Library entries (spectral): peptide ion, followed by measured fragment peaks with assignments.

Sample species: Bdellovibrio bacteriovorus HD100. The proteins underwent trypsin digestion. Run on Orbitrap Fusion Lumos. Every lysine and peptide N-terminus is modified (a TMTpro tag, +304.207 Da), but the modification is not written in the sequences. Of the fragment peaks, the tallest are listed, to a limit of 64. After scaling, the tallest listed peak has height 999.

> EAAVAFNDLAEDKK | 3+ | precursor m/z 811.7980
226.813	549	?
226.829	757	?
230.170	246	?
305.214	215	cleaved tag
332.969	78	?
338.204	85	?
373.722	77	?
425.793	62	?
434.256	383	b1
442.315	215	y2^2+
451.281	63	?
451.318	343	y1
453.284	134	?
477.039	80	?
499.829	105	y3^2+
505.292	114	b2
554.333	170	?
564.351	103	y4^2+
576.330	441	b3
583.305	81	?
597.378	90	?
625.370	92	?
656.409	200	y6^2+
675.398	462	b4
696.400	100	?
697.351	87	?
698.358	321	?
726.417	76	?
728.504	89	?
745.334	89	?
745.410	89	?
746.435	351	b5
754.414	314	?
793.420	104	?
805.793	124	precursor-H2O^3+
883.621	172	y2
893.513	84	b6
992.540	73	?
998.645	103	y3
1000.571	79	y13^2+
1065.590	123	?
1103.120	92	?
1122.577	253	b8
1131.620	118	?
1139.131	153	?
1139.633	594	?
1140.135	999	?
1198.151	175	?
1198.732	134	y5
1233.721	96	?
1603.859	93	?
2123.133	259	?
2125.148	161	?
Probability: 99%

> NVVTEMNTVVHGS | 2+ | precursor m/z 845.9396
110.071	97	immonium H
210.634	32	?
226.821	999	?
231.747	33	?
246.067	32	?
300.129	142	y3
305.214	36	cleaved tag
306.527	35	?
375.489	33	?
399.198	38	y4
409.244	34	?
437.998	31	?
461.303	119	?
496.577	34	?
518.325	74	b2
522.354	34	?
530.361	64	?
588.302	100	?
597.310	96	?
617.391	115	b3
636.680	31	?
745.334	35	?
763.374	130	?
978.523	60	b6
1089.854	42	?
1092.561	53	b7
1161.546	170	?
1193.611	63	b8
1292.678	53	b9
1391.757	51	b10
1529.762	44	?
1535.788	96	?
Probability: 99%

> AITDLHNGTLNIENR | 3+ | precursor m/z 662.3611
110.071	462	immonium H
226.815	290	?
226.831	173	?
230.171	63	?
234.125	40	?
251.151	81	int LH
253.094	59	?
272.137	43	y2-NH3
289.163	124	y2
305.216	49	cleaved tag
323.225	40	?
358.100	34	?
361.000	35	?
373.705	38	?
376.254	129	b1
379.054	30	?
388.289	48	?
400.312	34	?
451.321	170	?
478.281	126	b6^2+
487.288	62	?
489.336	139	b2
535.795	72	?
546.810	34	?
564.298	70	?
564.691	34	?
575.784	52	y10-NH3^2+
576.283	52	y10-NH3^2+ isotope
584.791	212	?
590.386	46	b3
644.416	52	?
645.335	59	y5
647.369	56	?
656.678	50	?
704.407	57	?
705.339	62	?
705.412	999	b4
728.395	56	?
758.420	41	y6
758.544	37	?
782.420	41	?
790.499	67	a5
805.909	44	?
818.415	66	?
818.498	373	b5
859.464	72	y7
872.474	37	?
898.487	37	y8-H2O
899.461	44	y8-NH3
904.462	39	?
916.485	570	y8
985.511	131	?
1013.501	80	y9-NH3
1014.487	111	?
1031.514	842	?
1155.978	52	?
1168.579	112	?
Probability: 99%

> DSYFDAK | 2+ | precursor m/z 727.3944
221.641	15	?
226.822	196	?
230.170	62	?
232.177	60	?
233.180	78	?
303.508	14	?
305.214	105	cleaved tag
348.260	19	?
362.221	28	?
388.290	36	?
404.283	18	?
419.238	16	?
420.242	254	b1
450.319	14	?
451.319	245	y1
468.279	43	?
507.273	101	b2
521.288	19	?
522.356	376	y2
584.529	15	?
609.334	29	?
624.317	18	?
637.384	113	y3
642.342	82	a3
650.197	17	?
656.355	15	?
663.398	85	?
670.336	134	b3
687.880	68	?
718.392	24	precursor-H2O^2+
745.417	23	?
784.454	117	y4
789.409	52	a4
817.403	95	b4
818.417	23	?
874.417	38	?
879.443	16	?
932.431	389	b5
947.516	29	y5
1003.469	104	b6
1021.482	44	?
1034.547	157	y6
1133.509	22	?
1148.121	19	?
1149.579	57	?
1155.736	22	?
1221.613	43	?
1222.615	50	?
1275.631	93	?
1292.646	261	?
1293.645	999	?
1296.663	96	?
1298.666	137	?
1322.646	26	?
1483.449	16	?
Probability: 99%